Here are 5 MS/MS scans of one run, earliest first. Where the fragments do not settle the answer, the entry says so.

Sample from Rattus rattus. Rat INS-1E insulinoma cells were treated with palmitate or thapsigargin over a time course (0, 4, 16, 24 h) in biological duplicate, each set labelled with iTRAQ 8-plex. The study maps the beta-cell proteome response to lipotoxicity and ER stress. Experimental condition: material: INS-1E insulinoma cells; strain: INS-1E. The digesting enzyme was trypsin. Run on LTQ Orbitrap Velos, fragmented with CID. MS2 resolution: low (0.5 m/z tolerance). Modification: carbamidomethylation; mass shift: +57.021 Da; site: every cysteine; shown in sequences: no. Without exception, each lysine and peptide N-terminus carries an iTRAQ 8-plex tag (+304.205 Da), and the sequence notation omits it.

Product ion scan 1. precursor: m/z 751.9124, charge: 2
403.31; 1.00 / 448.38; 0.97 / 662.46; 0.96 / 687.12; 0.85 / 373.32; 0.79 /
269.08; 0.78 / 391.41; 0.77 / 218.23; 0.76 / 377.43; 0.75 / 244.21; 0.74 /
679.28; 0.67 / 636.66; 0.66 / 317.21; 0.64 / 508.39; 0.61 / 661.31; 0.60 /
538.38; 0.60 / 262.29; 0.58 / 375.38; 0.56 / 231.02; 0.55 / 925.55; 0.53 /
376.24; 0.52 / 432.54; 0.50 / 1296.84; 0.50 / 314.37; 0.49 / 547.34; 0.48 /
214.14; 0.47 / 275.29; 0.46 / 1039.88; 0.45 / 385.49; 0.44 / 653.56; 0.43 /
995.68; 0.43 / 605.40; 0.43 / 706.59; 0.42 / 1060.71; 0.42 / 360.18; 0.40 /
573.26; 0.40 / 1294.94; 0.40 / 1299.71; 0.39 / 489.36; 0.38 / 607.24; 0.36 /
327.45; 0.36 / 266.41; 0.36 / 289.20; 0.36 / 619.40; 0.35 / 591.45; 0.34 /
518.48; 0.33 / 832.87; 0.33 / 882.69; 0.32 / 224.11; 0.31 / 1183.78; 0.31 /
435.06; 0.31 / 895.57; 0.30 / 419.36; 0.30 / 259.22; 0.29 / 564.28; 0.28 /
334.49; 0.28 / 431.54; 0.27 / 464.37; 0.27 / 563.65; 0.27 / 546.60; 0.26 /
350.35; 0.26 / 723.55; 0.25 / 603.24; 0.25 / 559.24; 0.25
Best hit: no peptide assigned

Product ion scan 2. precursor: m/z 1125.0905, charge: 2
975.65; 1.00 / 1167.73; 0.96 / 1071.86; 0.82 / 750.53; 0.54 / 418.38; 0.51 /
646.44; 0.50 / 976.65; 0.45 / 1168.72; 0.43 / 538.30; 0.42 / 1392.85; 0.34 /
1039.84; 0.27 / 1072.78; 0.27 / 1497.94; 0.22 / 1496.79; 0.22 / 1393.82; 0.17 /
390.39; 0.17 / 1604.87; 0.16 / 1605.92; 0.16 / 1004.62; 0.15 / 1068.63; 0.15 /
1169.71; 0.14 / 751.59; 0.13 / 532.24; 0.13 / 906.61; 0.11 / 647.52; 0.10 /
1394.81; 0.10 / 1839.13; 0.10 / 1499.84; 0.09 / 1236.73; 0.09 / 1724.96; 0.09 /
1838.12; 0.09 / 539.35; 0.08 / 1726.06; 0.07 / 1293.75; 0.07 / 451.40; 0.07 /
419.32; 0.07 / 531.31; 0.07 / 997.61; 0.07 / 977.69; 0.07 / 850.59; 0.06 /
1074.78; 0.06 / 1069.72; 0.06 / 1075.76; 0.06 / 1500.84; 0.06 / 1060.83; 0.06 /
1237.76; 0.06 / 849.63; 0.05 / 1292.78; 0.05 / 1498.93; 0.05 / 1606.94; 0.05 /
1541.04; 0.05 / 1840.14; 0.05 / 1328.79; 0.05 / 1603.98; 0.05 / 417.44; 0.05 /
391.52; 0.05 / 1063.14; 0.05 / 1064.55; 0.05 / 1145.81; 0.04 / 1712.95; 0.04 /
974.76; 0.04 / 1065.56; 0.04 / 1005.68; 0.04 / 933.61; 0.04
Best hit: not identified

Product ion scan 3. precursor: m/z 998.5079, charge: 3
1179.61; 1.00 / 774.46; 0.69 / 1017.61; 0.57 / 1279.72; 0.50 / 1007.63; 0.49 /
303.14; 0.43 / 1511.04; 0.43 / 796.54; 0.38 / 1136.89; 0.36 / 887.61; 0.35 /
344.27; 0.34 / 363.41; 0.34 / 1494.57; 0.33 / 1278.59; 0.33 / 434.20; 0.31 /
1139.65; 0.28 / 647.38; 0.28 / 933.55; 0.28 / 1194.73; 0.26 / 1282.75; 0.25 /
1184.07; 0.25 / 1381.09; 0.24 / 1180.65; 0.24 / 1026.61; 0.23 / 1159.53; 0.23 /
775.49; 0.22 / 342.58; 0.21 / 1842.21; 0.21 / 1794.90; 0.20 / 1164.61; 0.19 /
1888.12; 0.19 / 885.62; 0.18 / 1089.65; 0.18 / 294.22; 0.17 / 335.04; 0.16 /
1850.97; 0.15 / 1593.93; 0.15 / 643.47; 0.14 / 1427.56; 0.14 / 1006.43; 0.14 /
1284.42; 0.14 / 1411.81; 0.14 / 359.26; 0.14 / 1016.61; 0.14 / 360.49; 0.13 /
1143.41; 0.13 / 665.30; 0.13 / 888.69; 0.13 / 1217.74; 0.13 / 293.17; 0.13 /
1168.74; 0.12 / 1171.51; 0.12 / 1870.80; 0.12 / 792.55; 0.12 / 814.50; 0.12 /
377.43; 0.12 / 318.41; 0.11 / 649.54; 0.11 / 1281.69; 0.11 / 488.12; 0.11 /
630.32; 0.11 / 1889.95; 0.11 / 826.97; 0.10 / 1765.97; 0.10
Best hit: not identified

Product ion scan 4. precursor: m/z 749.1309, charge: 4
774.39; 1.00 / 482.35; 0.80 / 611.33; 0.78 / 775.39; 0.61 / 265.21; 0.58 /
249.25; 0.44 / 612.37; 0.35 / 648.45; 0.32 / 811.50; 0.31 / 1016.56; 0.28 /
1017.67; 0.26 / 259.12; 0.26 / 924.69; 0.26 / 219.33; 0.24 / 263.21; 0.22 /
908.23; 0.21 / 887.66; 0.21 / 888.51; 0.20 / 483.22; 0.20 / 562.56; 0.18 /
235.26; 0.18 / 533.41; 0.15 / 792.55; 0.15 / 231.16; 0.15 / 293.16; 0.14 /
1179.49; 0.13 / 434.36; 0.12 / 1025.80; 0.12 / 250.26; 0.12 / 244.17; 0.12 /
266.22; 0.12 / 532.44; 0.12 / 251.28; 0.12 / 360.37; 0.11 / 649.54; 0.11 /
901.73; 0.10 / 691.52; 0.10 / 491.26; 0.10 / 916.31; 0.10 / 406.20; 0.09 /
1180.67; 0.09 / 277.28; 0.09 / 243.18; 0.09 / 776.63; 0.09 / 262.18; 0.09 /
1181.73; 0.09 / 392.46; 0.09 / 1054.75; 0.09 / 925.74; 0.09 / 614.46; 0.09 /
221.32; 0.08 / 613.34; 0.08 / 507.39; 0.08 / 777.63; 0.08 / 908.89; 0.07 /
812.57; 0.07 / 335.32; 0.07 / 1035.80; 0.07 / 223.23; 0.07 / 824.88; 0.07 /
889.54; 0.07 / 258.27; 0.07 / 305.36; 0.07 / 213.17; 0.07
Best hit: EVDYLTEEKVYEIYEFCR (prob. 0.99)
Modifications: only the fixed ones
Theoretical neutral mass: 2992.4989 Da
Share of listed intensity explained: 50%
Interpreted peaks:
774.39 → y5
482.35 → y3
611.33 → y4
775.39 → y5 13C
612.37 → y4 13C
648.45 → b3
811.50 → b4
1016.56 → y7
924.69 → b5
908.23 → b10(2+)
483.22 → y3 13C
533.41 → b2
1179.49 → y8
434.36 → b1
649.54 → b3 13C
1180.67 → y8 13C
925.74 → b5 13C
812.57 → b4 13C
335.32 → y2
1035.80 → y13(2+)

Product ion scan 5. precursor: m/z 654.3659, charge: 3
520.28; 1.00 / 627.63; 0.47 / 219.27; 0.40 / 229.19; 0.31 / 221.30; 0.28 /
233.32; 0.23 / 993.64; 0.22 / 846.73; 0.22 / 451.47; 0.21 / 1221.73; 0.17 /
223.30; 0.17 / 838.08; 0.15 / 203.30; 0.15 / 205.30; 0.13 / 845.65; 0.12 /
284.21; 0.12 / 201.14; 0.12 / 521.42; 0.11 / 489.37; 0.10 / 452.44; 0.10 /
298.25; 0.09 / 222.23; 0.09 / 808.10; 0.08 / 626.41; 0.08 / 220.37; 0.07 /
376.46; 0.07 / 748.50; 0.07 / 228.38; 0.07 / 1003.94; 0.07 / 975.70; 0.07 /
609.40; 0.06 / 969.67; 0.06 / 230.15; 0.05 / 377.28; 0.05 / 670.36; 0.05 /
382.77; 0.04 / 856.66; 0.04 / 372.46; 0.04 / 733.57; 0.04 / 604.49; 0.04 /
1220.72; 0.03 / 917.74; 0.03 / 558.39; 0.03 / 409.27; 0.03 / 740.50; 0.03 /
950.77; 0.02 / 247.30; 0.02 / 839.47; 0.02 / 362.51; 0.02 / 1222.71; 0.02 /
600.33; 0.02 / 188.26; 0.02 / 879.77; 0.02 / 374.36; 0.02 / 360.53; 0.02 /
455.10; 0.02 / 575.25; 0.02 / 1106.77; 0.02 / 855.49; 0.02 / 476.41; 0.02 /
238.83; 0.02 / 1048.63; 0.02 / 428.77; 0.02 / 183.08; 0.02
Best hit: no confident match